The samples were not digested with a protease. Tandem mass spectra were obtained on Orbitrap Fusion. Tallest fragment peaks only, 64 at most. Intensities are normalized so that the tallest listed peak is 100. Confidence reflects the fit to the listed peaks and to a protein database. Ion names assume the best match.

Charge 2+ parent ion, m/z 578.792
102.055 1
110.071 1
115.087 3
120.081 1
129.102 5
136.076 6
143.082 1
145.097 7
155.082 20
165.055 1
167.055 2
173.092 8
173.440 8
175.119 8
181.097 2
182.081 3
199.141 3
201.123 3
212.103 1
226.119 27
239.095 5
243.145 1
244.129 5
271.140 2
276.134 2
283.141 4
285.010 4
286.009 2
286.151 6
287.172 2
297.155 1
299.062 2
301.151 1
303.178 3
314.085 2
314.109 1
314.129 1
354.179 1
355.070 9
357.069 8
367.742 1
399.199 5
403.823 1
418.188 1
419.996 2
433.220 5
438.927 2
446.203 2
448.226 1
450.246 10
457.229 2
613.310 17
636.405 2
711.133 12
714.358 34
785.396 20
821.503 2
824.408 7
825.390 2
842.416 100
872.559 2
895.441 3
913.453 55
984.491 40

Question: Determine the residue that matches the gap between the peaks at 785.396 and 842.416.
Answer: The residue matching the gap of 57.020 is glycine (G), residue mass 57.021.

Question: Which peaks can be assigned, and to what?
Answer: 115.087 (AA-CO internal), 120.081 (Imm-F), 136.076 (Imm-Y), 143.082 (AA internal), 145.097 (a2), 155.082 (b2-H2O), 173.092 (b2), 175.119 (y1), 226.119 (b3-H2O), 244.129 (b3), 271.140 (AAGA internal), 276.134 (FQ internal), 286.151 (y2-NH3), 297.155 (b4-H2O), 301.151 (TAAG internal), 303.178 (y2), 354.179 (b5-H2O), 433.220 (y3-NH3), 448.226 (y8-H2O++), 450.246 (y3), 457.229 (y8++), 613.310 (y4), 714.358 (y5), 785.396 (y6), 824.408 (y7-H2O), 825.390 (y7-NH3), 842.416 (y7), 895.441 (y8-H2O), 913.453 (y8), 984.491 (y9)

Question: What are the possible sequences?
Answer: ATAAGATYFQR
Estimated confidence: 0.99

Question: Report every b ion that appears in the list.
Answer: b2 and b3.